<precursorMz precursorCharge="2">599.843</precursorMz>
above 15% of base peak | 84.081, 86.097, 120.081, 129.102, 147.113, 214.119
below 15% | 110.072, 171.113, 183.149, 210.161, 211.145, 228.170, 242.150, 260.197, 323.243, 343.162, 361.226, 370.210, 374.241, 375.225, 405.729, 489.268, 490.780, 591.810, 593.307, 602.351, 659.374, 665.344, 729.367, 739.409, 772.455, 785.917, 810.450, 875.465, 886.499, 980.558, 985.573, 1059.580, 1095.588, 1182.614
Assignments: 147.113 = y1 +K, 260.197 = y2 +L, 375.225 = y3 +D, 602.351 = y5 +NI, 659.374 = y6 +G, 772.455 = y7 +I, 886.499 = y8 +N, 985.573 = y9 +V, 214.119 = b2 +VN, 129.102 = y1-18, 343.162 = NID internal, 84.081 = Imm-K-17, 86.097 = Imm-L/I
Best match: VNVNIGNIDLK [98%]
Modifications: none; Chemical formula: C52H91N15O17; Calculated monoisotopic mass: 1197.6717 Da; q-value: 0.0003; From protein: SNF2 helicase, putative (PF3D7_0624600, C6KT82); Protein positions: 578-588; Measured neutral mass: 1197.671 Da; Order not fixed by the main ion series: V1-N2, N7-I8

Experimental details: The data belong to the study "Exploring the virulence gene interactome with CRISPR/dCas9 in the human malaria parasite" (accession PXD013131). In terms of species, the sample is from Plasmodium falciparum 3D7. Sample conditions: strain: 3D7. Protease for the digest: trypsin. Note that the data were acquired on Q Exactive HF-X with HCD fragmentation.